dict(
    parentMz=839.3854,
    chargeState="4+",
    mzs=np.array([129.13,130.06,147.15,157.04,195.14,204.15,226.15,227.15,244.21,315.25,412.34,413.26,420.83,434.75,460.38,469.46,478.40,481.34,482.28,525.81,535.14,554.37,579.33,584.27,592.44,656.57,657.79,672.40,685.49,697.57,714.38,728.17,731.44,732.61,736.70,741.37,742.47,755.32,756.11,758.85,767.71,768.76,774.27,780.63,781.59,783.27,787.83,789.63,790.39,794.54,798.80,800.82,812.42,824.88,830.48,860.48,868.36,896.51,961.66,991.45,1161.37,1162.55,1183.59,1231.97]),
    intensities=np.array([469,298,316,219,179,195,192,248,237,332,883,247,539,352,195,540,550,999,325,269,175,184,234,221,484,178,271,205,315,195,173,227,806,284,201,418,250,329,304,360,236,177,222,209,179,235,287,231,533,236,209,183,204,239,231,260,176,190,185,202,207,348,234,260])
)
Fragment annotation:
- b5, 481.34
- b7, 731.44
- y8-H3PO4^2+, 478.40
- y10-H3PO4^2+, 592.44
- y19^3+, 741.37
- y13-H3PO4^2+, 758.85
- y7-H3PO4^2+, 434.75
- b5 M+1, 482.28
- y12-H3PO4^2+, 685.49
- b7 M+1, 732.61
- b8, 860.48
- y10-H3PO4, 1183.59
- y1-H2O, 157.04
- y26^3+, 991.45
- b14^2+, 736.70
- b9, 961.66
- y7-H3PO4, 868.36
- y5, 714.38
First choice: KAPSPIHETATNSHVLGM[Oxidation]GEDLSHDNT[Phospho]FPR 0.95
Elemental formula: C139H217N42O51PS | Calculated monoisotopic mass: 3353.5136 Da | Precursor mass error: -0.3 ppm | Share of listed intensity explained: 34% | Bonds covered: 8 of 29

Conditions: Taxon: Mus musculus. Measurements were performed with Orbitrap Fusion Lumos as the instrument. Low-resolution MS/MS; allow 0.5 m/z on fragment masses.